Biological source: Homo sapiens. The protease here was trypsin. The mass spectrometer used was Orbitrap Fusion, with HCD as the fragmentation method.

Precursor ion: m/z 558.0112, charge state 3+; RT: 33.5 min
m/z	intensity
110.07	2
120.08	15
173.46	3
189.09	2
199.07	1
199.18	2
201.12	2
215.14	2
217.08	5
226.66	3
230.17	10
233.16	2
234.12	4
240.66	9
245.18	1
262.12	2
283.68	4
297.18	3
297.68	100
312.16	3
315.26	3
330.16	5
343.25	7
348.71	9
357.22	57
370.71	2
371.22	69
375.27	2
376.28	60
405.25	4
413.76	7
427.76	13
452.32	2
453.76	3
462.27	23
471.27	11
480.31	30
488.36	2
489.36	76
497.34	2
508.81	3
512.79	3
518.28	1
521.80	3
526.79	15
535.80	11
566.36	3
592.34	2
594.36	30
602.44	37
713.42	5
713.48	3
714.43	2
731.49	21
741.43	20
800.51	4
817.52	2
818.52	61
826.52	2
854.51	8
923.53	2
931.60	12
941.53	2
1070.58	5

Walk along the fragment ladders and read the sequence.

Precursor m/z = 558.0112, charge = 3+, neutral mass = 1671.012 Da.

y ladder from the C-terminus, baseline water + proton = 19.018:
y1 376.28: +357.26 = K(+229.16)
y2 489.36: +113.08 = L/I
y3 602.44: +113.08 = L/I
y4 731.49: +129.05 = E
y5 818.52: +87.03 = S
y6 931.60: +113.08 = L/I
Subtracting the last y ion from MH+: 740.42 = an unresolved gap

b series read N-terminus first; origin at a proton (1.007):
b1 343.25: +342.24 = L/I with the terminal +229.16
b2 480.31: +137.06 = H
b3 594.36: +114.05 = N
b4 741.43: +147.07 = F
b5 854.51: +113.08 = L/I
b6 941.53: +87.02 = S
b7 1070.58: +129.05 = E
Delta (MH+ - H2O - last b): 583.43 = an unresolved gap

This spectrum was matched to [TMT6plex]-IHNFLSELLK[TMT6plex], which has a computed mass of 1671.013 Da. The steps do not tell L from I, so the letters chosen there are not shown by the ladders.

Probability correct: 99%
Peaks accounted for: b3^2+ at 297.68; y2 at 489.36; b4^2+ at 371.22; y5 at 818.52; y1 at 376.28; y3 at 602.44; b3 at 594.36; b2 at 480.31; b6-H2O^2+ at 462.27; y4 at 731.49; b4 at 741.43; immonium F at 120.08; b7-H2O^2+ at 526.79; b5^2+ at 427.76; y6 at 931.60; b6^2+ at 471.27; b7^2+ at 535.80; whole tag at 230.17; b2^2+ at 240.66; b5 at 854.51; b1 at 343.25; internal SE at 217.08; b7 at 1070.58; internal LSE at 330.16; y5-H2O at 800.51; internal NF-CO at 234.12; internal LSE-H2O at 312.16; a1 at 315.26; a3 at 566.36; y4-H2O at 713.48; immonium H at 110.07; a2 at 452.32; b6-H2O at 923.53; internal NF at 262.12; internal SE-CO at 189.09; internal LS at 201.12; a5 at 826.52; b6 at 941.53; b8^2+ at 592.34; y2^2+ at 245.18; internal SE-H2O at 199.07